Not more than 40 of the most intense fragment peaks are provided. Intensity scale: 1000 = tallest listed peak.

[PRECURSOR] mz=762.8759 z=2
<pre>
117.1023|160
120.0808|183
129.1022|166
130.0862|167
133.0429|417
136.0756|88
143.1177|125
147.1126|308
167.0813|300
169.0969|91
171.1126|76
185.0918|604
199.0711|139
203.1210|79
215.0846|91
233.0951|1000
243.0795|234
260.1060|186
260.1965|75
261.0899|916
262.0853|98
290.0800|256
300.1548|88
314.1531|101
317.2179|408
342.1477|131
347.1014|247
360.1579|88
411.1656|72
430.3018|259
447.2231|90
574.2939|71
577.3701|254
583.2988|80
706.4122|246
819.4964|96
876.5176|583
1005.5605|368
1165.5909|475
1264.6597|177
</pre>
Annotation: 233.0951 -> a2, 261.0899 -> b2, 876.5176 -> y8, 1165.5909 -> y10, 133.0429 -> C(cam) immonium, 317.2179 -> y3, 1005.5605 -> y9, 147.1126 -> y1, 430.3018 -> y4, 290.0800 -> C[+57.0215]E internal, 577.3701 -> y5, 347.1014 -> C[+57.0215]EG internal, 706.4122 -> y6, 243.0795 -> b2-H2O, 260.1060 -> VC[+57.0215] internal, 120.0808 -> F immonium, 1264.6597 -> y11, 130.0862 -> y1-NH3, 129.1022 -> y1-H2O, 342.1477 -> b3-H2O, 143.1177 -> GL-CO internal, 262.0853 -> C[+57.0215]E-CO internal, 819.4964 -> y7, 447.2231 -> GLEF internal, 360.1579 -> b3, 300.1548 -> EGL internal, 583.2988 -> y10(2+), 171.1126 -> GL internal, 260.1965 -> y2, 574.2939 -> y10-H2O(2+)
Candidates, best first:
#1 EMVC[+57.0215]EGLEFLGIK (firm, 99%)
Calculated mass: 1523.7364 Da
Precursor mass error: +0.6 ppm
Intensity explained: 82%
Bonds covered: 11 of 12
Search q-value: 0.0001
Source protein: Acetate kinase (ackA, B5Y7W0)
Protein positions: 342-354
Organism: Coprothermobacter proteolyticus
Observed mass: 1523.737 Da

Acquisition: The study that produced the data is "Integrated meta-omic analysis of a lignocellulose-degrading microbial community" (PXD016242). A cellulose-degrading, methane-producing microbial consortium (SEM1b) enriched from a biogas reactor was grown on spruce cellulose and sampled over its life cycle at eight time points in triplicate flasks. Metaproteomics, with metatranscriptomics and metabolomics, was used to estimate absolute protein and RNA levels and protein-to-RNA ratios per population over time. Sample conditions: organism: SEM1b microbial consortium (Ruminiclostridium thermocellum, Coprothermobacter proteolyticus, Methanothermobacter thermautotrophicus and others); material: cells from culture; medium: spruce cellulose medium; time: 13 h. Peptides were generated by digestion with trypsin. The peptide ions were fragmented by HCD; the mass spectrometer was Q Exactive.